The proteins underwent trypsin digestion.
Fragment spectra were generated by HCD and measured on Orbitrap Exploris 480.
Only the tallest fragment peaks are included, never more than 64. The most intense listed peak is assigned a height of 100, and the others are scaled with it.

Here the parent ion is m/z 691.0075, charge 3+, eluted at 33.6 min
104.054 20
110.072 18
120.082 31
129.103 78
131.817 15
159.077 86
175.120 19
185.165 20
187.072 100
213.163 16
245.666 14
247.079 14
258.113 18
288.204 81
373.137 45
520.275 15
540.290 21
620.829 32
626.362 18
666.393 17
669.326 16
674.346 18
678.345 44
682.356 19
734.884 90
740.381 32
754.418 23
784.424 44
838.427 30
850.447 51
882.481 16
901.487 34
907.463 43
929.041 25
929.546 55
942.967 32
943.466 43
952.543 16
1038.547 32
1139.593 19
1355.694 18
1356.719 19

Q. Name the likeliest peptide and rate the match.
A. DAADMVLDTTHFTIHDLR
Confidence: confident, 99%

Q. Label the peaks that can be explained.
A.
b2	187.072
y12++	734.884
a2	159.077
y2	288.204
b4	373.137
y11++	678.345
y13++	784.424
y15++	907.463
y16++ isotope	943.466
y7	901.487
y16++	942.967
y10++	620.829
y8	1038.547
immonium F	120.082
y6	754.418
y4	540.290
immonium M	104.054
int. VL-CO	185.165
y1	175.120
y9	1139.593
y11	1355.694
b3	258.113
immonium H	110.072
y11-H2O++	669.326
int. VL	213.163

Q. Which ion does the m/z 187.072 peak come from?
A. m/z 187.072 is identified as b2, representing the first 2 residues (DA), charge 1+.

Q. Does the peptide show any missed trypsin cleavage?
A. Count: 0.

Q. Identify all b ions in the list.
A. b2, b3 and b4.